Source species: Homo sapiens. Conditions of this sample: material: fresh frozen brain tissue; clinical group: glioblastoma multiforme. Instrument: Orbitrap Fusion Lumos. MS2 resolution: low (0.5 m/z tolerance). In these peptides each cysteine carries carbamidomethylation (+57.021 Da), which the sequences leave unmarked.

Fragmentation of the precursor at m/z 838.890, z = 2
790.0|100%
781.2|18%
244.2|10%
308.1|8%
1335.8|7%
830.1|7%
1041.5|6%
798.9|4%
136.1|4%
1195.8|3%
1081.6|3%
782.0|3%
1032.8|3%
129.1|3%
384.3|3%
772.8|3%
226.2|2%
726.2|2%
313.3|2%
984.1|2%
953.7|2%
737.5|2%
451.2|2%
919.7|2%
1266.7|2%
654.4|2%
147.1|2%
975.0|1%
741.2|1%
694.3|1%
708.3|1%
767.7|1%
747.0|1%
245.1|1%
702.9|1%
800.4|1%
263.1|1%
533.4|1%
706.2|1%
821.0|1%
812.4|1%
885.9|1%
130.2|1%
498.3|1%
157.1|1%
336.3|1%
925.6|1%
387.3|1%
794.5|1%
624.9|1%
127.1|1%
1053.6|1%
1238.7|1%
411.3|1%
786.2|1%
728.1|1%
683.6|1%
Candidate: RGPNTQGELQNAS[Phospho]PK [almost certain, 99%]
PTMs: phosphorylation on S13
Theoretical neutral mass: 1675.7679 Da
Protein's organism: Homo sapiens
Measured neutral mass: 1675.765 Da
Residues the ladder does not order: R1-L9, A12-S13, P14-K15
Assigned peaks:
226.2 y2-H2O
244.2 y2
313.3 y3-H3PO4
384.3 y4-H3PO4
790.0 p-H3PO4(2+)
830.1 p-H2O(2+)
925.6 y9-H3PO4
953.7 b9
1053.6 y10-H3PO4
1081.6 b10
1195.8 b11
1335.8 b13-H3PO4